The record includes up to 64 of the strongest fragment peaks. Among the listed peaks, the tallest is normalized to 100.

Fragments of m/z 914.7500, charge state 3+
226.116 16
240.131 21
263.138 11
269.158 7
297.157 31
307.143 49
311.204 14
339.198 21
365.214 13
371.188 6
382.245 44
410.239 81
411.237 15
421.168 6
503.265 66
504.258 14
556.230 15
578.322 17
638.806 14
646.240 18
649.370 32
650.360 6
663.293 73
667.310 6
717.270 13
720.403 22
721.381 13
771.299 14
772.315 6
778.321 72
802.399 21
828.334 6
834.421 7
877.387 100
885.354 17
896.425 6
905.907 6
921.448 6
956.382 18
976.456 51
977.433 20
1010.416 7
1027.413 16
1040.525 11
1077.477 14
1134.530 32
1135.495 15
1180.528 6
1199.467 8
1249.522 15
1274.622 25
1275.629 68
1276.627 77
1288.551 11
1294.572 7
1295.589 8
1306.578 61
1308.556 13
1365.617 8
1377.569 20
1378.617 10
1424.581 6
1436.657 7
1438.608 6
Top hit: LGPAAPAAANSSGDGGAAGDGTVVDC(+57.02)PVC(+57.02)K
Reliability: very likely, 90%
Elemental formula: C111H180N34O43S2; Theoretical neutral mass: 2741.2385 Da; Precursor error: -3.8 ppm; Matched intensity: 55%; Bonds covered: 14 of 29; Precursor neutral mass: 2741.228 Da
Interpreted peaks: 307.143 -> y2; 503.265 -> y4; 663.293 -> y5; 778.321 -> y6; 877.387 -> y7; 976.456 -> y8; 1134.530 -> y10; 1306.578 -> y12; 339.198 -> b4; 410.239 -> b5; 578.322 -> b7; 649.370 -> b8; 720.403 -> b9; 1365.617 -> b17; 1436.657 -> b18; 1288.551 -> y12-H2O; 382.245 -> a5; 226.116 -> int(GPA); 297.157 -> int(GPAA)

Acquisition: The sample derives from Homo sapiens. Experimental condition: strain: OVISE; material: cultured cells; genotype: ARID1A mutant with tet-inducible wild-type ARID1A; treatment: doxycycline (ARID1A induction); dose: 1 µg/ml; time: 96 h; medium: RPMI 1640 with 10% fetal calf serum. These are HCD spectra.